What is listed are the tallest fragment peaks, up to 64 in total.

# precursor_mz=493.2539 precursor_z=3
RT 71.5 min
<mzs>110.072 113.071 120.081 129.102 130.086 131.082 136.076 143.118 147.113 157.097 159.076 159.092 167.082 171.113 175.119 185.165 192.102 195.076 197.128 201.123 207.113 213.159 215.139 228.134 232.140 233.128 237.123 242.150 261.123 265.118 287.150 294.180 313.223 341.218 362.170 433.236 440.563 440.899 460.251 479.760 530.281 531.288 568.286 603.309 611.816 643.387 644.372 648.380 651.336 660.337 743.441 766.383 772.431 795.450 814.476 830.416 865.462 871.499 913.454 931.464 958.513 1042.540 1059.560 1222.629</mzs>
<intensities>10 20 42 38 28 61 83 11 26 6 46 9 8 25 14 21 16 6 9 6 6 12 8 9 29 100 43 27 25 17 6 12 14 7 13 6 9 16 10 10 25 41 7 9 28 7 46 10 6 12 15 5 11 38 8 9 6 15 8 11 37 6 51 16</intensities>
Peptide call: ASPYTYFRPTFK
Confidence in the match: secure, 99%
Other possibilities: none found
Formula: C72H100N16O18 | Theoretical neutral mass: 1476.7402 Da | Precursor error: -0.2 ppm | Precursor neutral mass: 1476.740 Da | Residues the ladder does not order: A1-S2, R8-T10
Marked peaks:
- PY-CO internal, 233.128
- imm Y, 136.076
- a2, 131.082
- y8, 1059.560
- b2, 159.076
- YT-CO internal, 237.123
- imm F, 120.081
- y6, 795.450
- y1-H2O, 129.102
- y7, 958.513
- y1-NH3, 130.086
- y9(2+), 611.816
- y1, 147.113
- y8(2+), 530.281
- PY internal, 261.123
- YT internal, 265.118
- y9, 1222.629
- PYT internal, 362.170
- y10(2+), 660.337
- y2, 294.180
- y7(2+), 479.760
- y5, 648.380
- y10(3+), 440.563
- a3, 228.134
- TYFR internal, 568.286
- y10-H2O(2+), 651.336
- y8-NH3, 1042.540

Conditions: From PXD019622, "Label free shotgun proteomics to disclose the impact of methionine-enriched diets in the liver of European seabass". The biological source of the sample is Dicentrarchus labrax. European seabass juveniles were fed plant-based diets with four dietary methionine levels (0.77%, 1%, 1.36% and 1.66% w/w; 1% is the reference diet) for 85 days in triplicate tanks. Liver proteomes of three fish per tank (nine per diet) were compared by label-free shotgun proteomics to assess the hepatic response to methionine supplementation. The sample: material: liver; time: 85 days of feeding. The proteins underwent trypsin digestion. MS instrument: Q Exactive.